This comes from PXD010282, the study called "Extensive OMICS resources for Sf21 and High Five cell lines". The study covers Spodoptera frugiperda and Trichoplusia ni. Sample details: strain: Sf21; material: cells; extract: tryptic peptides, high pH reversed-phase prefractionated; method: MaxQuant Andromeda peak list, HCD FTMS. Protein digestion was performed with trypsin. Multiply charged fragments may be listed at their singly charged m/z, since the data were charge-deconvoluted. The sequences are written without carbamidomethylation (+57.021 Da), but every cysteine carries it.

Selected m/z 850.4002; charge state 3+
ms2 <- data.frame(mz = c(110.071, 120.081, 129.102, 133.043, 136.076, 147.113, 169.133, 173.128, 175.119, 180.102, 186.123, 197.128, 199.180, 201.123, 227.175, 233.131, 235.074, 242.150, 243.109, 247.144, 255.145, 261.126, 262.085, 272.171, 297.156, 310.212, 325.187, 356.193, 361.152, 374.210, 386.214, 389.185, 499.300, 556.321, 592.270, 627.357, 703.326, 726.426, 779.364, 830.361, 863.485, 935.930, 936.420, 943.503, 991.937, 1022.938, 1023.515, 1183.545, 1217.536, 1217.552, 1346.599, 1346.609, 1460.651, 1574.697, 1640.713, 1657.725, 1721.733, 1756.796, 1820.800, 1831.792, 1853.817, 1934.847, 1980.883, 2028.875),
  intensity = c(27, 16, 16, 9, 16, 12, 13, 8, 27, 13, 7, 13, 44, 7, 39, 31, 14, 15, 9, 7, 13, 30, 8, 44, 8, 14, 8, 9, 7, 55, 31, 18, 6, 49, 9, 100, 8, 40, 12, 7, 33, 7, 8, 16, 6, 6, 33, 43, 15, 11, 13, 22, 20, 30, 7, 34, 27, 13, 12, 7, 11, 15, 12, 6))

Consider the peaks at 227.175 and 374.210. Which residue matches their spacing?
Gap: 147.035 | Match: methionine (M) with oxidation | Residue mass: 147.035

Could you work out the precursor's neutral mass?
Multiplying (m/z − 1.00728) by 3 gives a neutral mass of 2548.179 Da.

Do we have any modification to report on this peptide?
Yes, list oxidation on M3 and oxidation on M8.

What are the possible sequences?
LLM(ox)LQNVM(ox)NNYCCHVAGLNPR
Probability: 0.99

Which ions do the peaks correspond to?
175.119 (y1), 272.171 (y2), 386.214 (y3), 499.300 (y4), 556.321 (y5), 627.357 (y6), 726.426 (y7), 863.485 (y8), 1023.515 (y9), 1183.545 (y10), 592.270 (y10²⁺), 1346.609 (y11), 1460.651 (y12), 1574.697 (y13), 1721.733 (y14), 1820.800 (y15), 1934.847 (y16), 227.175 (b2), 374.210 (b3), 255.145 (y2-NH3), 1657.725 (y14-CH4SO), 1756.796 (y15-CH4SO), 310.212 (b3-CH4SO), 199.180 (a2), 233.131 (int(LM(ox)-CO)), 242.150 (int(LQ)), 243.109 (int(QN)), 261.126 (int(LM(ox))), 262.085 (int(M(ox)N)), 325.187 (int(LNP)), 356.193 (int(LQN)), 361.152 (int(NVM(ox))), 389.185 (int(M(ox)LQ)), 110.071 (Imm-H), 133.043 (Imm-C(cam)), 136.076 (Imm-Y)